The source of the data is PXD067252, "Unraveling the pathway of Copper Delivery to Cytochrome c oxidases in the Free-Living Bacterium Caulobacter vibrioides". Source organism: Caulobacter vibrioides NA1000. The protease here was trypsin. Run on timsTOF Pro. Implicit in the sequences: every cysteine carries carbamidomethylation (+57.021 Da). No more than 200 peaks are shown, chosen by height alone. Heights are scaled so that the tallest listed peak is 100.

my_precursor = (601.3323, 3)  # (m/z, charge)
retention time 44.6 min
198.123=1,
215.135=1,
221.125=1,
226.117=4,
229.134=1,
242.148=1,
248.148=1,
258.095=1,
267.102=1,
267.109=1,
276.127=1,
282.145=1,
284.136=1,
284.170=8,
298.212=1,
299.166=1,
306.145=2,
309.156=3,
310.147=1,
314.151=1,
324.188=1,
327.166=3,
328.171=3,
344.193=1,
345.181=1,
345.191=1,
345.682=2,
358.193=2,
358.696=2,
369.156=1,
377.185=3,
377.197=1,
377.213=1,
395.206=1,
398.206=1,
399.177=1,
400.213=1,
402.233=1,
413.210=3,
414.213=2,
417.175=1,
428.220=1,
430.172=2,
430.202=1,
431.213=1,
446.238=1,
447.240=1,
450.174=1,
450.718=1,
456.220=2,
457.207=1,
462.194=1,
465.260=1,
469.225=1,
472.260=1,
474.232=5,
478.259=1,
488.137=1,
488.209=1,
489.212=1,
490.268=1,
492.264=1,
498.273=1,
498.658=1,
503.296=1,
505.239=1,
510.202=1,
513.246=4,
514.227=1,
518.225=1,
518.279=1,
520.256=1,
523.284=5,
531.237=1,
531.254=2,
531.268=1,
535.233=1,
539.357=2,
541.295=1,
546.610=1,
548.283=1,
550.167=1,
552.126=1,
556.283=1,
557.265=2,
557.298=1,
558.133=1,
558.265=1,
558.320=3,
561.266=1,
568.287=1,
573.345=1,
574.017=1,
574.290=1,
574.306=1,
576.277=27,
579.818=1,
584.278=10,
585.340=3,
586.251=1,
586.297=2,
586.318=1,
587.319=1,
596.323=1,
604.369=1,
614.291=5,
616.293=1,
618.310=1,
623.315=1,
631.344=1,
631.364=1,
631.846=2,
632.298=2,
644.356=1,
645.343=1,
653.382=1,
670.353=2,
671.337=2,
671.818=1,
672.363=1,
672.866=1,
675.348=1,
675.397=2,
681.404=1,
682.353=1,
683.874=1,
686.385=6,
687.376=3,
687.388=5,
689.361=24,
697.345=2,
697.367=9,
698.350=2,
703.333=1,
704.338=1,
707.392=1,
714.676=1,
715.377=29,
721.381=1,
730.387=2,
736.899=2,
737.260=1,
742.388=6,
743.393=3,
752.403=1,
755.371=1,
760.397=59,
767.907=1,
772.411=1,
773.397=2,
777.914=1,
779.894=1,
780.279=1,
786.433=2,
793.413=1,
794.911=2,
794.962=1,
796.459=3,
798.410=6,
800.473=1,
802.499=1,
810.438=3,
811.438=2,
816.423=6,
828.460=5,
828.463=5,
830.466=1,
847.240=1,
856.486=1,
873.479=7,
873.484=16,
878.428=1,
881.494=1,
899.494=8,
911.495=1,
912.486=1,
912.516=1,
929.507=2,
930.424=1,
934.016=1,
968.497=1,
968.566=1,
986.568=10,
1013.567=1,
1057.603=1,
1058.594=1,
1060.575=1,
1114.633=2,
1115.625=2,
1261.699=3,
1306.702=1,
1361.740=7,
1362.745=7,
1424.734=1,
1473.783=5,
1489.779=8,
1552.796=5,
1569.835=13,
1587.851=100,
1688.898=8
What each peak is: 198.123 PQ-CO internal, 215.135 b2, 226.117 PQ internal, 242.148 GAL internal, 267.109 EH internal, 284.170 y2, 298.212 ALI internal, 306.145 TFG internal, 309.156 TPQ-H2O internal, 327.166 TPQ internal, 345.181 y5^2, 395.206 y3-H2O, 413.210 y3, 430.172 YEH internal, 474.232 PQTF internal, 523.284 b5-H2O, 531.254 PQTFG internal, 541.295 b5, 558.265 y4-H2O, 576.277 y4, 631.344 y11^2, 631.846 y11^2+i, 670.353 b6-H2O, 671.337 b6-NH3, 689.361 y5, 736.899 y13-H2O^2, 742.388 y6-H2O, 743.393 y6-H2O+i, 760.397 y6, 798.410 b8-H2O, 816.423 b8, 873.484 y7, 911.495 b9-H2O, 912.486 b9-NH3, 929.507 b9, 968.566 y8-H2O, 986.568 y8, 1057.603 y9, 1114.633 y10, 1261.699 y11, 1362.745 y12, 1473.783 y13-NH3, 1569.835 y14-H2O, 1587.851 y14, 1688.898 y15
Shortlist: {"LTPQTFGALIALYEHK": 0.99}
PTMs: none | Formula: C85H132N20O23 | Theoretical neutral mass: 1800.9774 Da | Precursor mass error: -1.3 ppm | Backbone bonds with an ion: 13 of 15 | Protein's organism: Caulobacter vibrioides | Neutral mass: 1800.975 Da | Residues whose order the peaks leave open: P3-Q4, H15-K16